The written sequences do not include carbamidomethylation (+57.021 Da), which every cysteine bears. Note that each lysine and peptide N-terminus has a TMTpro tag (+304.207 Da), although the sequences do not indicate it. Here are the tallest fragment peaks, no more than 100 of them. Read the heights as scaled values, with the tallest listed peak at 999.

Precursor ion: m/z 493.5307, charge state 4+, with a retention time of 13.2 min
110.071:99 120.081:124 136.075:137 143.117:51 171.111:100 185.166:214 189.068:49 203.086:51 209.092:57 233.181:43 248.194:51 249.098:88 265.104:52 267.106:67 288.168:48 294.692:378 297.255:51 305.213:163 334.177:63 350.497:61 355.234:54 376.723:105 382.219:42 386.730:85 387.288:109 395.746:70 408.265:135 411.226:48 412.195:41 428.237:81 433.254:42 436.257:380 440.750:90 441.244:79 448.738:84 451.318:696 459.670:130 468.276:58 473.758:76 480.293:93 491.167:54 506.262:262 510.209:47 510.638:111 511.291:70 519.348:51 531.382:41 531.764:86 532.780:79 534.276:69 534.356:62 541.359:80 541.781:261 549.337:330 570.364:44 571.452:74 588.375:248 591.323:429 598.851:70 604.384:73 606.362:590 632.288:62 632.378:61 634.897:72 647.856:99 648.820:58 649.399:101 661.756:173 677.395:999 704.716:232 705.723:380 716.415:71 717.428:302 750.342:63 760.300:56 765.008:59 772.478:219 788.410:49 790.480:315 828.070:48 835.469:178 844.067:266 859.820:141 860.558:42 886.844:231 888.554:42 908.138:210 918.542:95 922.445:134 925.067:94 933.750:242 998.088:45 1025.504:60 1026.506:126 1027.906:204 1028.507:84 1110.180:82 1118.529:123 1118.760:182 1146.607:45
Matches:
1) MLGALVAMYEHK - confident, 99%
Modifications: only the fixed ones
Calculated monoisotopic mass: 1970.0979 Da
Error: -2.1 ppm
Backbone bonds with an ion: 11 of 11
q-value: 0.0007
Source protein: Glucose-6-phosphate isomerase (GPI, P06744)
Organism: Homo sapiens
Observed mass: 1970.094 Da
Stretches of unproven order: none
Assignments: 110.071: imm H; 136.075: imm Y; 143.117: LG-CO internal; 171.111: LG internal; 203.086: AM internal; 249.098: EH-H2O internal; 267.106: EH internal; 294.692: y2²⁺; 305.213: whole tag; 355.234: LGAL internal; 408.265: a1; 436.257: b1; 440.750: y4²⁺; 451.318: y1; 506.262: y5²⁺; 532.780: y6-H2O²⁺; 541.781: y6²⁺; 549.337: b2; 570.364: y2-H2O; 588.375: y2; 591.323: y7²⁺; 606.362: b3; 647.856: y8²⁺; 649.399: a4; 677.395: b4; 717.428: y3; 772.478: b5-H2O; 790.480: b5

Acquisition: The sample originates from Homo sapiens. Sample details: run type: fraction series; material: spinal cord tissue; extract: high-pH reversed-phase peptide fraction; fraction: 43. Proteins were proteolysed with trypsin. Tandem mass spectra were obtained on Orbitrap Astral by means of HCD fragmentation.